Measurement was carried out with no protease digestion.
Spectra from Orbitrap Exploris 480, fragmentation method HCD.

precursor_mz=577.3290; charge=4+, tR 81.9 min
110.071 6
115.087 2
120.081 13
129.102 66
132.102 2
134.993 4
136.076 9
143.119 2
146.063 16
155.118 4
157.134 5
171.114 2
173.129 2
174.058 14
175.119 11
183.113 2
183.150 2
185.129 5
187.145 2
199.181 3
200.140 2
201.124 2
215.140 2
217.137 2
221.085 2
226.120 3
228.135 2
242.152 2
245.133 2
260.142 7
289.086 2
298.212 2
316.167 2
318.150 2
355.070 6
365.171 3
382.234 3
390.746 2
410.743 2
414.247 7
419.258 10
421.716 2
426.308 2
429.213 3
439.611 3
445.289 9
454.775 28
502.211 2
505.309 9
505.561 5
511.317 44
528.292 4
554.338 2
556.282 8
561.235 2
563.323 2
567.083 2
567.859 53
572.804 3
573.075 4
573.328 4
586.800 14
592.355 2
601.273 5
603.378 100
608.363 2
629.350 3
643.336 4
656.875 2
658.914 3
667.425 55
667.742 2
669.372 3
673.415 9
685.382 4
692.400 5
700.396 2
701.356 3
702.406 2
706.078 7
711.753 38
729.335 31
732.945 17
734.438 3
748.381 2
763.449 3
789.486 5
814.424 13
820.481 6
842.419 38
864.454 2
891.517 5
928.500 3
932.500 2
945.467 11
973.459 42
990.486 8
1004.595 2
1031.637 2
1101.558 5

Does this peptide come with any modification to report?
Yes. On the peptide: acetylation on the N-terminus.

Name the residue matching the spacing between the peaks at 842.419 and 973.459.
Subtraction gives 131.040, which matches the residue mass of methionine (M) (131.040).

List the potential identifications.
{"(+42.01)-MDGRVQLMKALLAGPLRPAAR": 0.99}

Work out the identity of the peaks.
- y1, 175.119
- y4, 414.247
- y7^2, 390.746
- y8^2, 419.258
- y9^2, 454.775
- y10^2, 511.317
- y11^2, 567.859
- y12^2, 603.378
- y13^2, 667.425
- y13^3, 445.289
- y14^2, 732.945
- y15^2, 789.486
- y19^3, 673.415
- y19^4, 505.309
- y20^3, 711.753
- b1, 174.058
- b2, 289.086
- b4, 502.211
- b5, 601.273
- b6, 729.335
- b6^2, 365.171
- b7, 842.419
- b7^2, 421.716
- b8, 973.459
- b9, 1101.558
- b10^2, 586.800
- b11^2, 643.336
- y7-NH3^2, 382.234
- y8-NH3, 820.481
- y8-NH3^2, 410.743
- y9-NH3, 891.517
- y10-NH3, 1004.595
- y13-NH3^2, 658.914
- a1, 146.063
- a7, 814.424
- a8, 945.467
- p-NH3^4, 573.075
- AL-CO internal, 157.134
- AL internal, 185.129
- KA internal, 200.140
- LM-CO internal, 217.137
- AGP internal, 226.120
- VQ internal, 228.135
- QL internal, 242.152
- LM internal, 245.133
- MK internal, 260.142
- ALL internal, 298.212
- KALL internal, 426.308
- y19^4 13C, 505.561
- p-NH3^4 13C, 573.328